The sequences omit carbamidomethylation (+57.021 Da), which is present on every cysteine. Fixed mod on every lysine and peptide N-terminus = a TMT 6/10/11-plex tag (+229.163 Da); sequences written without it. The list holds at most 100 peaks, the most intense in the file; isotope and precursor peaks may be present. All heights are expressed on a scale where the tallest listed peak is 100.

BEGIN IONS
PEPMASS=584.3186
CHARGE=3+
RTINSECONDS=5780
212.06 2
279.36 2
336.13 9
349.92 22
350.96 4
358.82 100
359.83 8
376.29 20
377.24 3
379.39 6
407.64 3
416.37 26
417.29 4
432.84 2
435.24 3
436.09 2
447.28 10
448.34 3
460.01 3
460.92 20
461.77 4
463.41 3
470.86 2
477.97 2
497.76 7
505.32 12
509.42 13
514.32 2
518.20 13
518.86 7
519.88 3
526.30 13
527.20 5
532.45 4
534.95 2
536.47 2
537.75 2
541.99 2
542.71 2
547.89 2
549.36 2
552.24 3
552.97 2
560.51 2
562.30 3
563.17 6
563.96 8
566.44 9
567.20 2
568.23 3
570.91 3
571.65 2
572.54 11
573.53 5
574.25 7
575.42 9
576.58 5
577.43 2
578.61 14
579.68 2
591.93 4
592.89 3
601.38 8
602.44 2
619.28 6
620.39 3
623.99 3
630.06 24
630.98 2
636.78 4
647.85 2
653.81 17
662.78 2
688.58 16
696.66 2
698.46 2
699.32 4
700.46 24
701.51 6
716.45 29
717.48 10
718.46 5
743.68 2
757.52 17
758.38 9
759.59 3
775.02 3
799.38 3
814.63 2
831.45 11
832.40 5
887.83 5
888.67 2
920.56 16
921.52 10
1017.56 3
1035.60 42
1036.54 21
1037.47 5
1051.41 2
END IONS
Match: NLGSVGYDPNEK [very high]
PTMs: only the fixed ones
Elemental formula: C71[13C]8H125N17[15N]2O25
Monoisotopic mass: 1749.9303 Da
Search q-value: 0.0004
Peaks accounted for: {"376.29": "y1", "505.32": "y2", "716.45": "y4", "358.82": "y4++", "831.45": "y5", "416.37": "y5++", "497.76": "y6++", "526.30": "y7++", "647.85": "y10++", "514.32": "b3", "601.38": "b4", "700.46": "b5", "757.52": "b6", "920.56": "b7", "460.92": "b7++", "1035.60": "b8", "688.58": "b11++", "1017.56": "b8-H2O", "509.42": "b8-H2O++", "578.61": "prec-H2O+++", "377.24": "y1 isotope", "602.44": "b4 isotope", "701.51": "b5 isotope", "717.48": "y4 isotope", "758.38": "b6 isotope", "832.40": "y5 isotope", "921.52": "b7 isotope", "1036.54": "b8 isotope"}

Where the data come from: This sample is of Homo sapiens origin. enzyme=trypsin. Instrument: Orbitrap Fusion (fragmentation by CID). Expect fragment mass errors of up to 0.5 m/z.